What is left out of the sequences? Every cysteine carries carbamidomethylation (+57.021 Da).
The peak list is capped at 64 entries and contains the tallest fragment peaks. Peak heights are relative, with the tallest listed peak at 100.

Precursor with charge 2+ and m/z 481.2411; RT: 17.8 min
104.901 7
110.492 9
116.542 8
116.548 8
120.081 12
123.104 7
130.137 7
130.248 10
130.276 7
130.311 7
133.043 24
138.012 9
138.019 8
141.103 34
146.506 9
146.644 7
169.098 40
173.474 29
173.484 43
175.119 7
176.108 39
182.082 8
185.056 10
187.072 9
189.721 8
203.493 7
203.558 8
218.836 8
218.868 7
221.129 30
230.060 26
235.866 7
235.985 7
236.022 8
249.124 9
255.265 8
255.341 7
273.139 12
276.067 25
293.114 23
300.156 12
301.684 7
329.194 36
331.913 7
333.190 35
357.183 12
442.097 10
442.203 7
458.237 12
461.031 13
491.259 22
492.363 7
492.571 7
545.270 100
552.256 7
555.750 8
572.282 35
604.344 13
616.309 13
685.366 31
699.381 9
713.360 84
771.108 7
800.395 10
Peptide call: FTPAPDTGR
Certainty: 0.98
Also possible: none close
Modifications: none; Molecular formula: C42H64N12O14; Precursor error: +1.2 ppm; Bonds covered: 5 of 8; Protein match: Glycosyl transferase, group 1 family protein (DVU_2635, Q728G8); Protein's organism: Nitratidesulfovibrio vulgaris; Neutral mass: 960.468 Da; Stretches of unproven order: F1-T2, P5-D6, T7-G8
Annotated peaks:
175.119	y1
333.190	y3
545.270	y5
273.139	y5^2+
616.309	y6
713.360	y7
357.183	y7^2+
249.124	b2
221.129	a2
120.081	imm F

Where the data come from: The analysed material came from Nitratidesulfovibrio vulgaris str. Hildenborough. The sample: strain: Hildenborough DSM 644; material: whole cell pellet; treatment: no sulfamethoxazole; dose: 0 µM; medium: hydrogen, acetate, sulfate; time: day 31, late stationary phase; extract: tryptic digest of crude extract. Peptides were produced with trypsin as the protease. Measured on Orbitrap Fusion (HCD).